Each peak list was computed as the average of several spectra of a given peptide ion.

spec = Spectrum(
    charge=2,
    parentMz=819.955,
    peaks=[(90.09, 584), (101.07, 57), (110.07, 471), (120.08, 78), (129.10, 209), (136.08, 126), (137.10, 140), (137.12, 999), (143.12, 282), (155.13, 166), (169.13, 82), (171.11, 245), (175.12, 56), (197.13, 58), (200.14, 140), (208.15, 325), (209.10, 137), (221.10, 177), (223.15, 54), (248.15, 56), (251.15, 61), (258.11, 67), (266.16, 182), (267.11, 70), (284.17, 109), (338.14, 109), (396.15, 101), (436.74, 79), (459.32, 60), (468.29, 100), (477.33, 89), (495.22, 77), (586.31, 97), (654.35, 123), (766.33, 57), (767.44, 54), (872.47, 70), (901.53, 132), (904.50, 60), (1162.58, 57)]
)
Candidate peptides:
1. AVAK(+8)VEEHIADALEK(+8)	99%
Monoisotopic mass: 1637.8959 Da
Explained intensity: 56%
Source protein: Succinate-semialdehyde dehydrogenase [NADP(+)] GabD (gabD, P25526)
Residues: 336-350
Marked peaks: [(110.07, "imm H"), (137.12, "y1-H2O"), (143.12, "a2"), (155.13, "y1"), (171.11, "b2"), (258.11, "ADA internal"), (266.16, "y2-H2O"), (284.17, "y2"), (396.15, "EEH internal"), (436.74, "b8^2"), (459.32, "b5-H2O"), (468.29, "y4"), (477.33, "b5"), (495.22, "VEEH internal"), (586.31, "b11^2"), (654.35, "y6"), (767.44, "y7"), (872.47, "b8"), (904.50, "y8"), (1162.58, "y10")]

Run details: Derived from Escherichia coli. The technique used to fragment the peptides was HCD.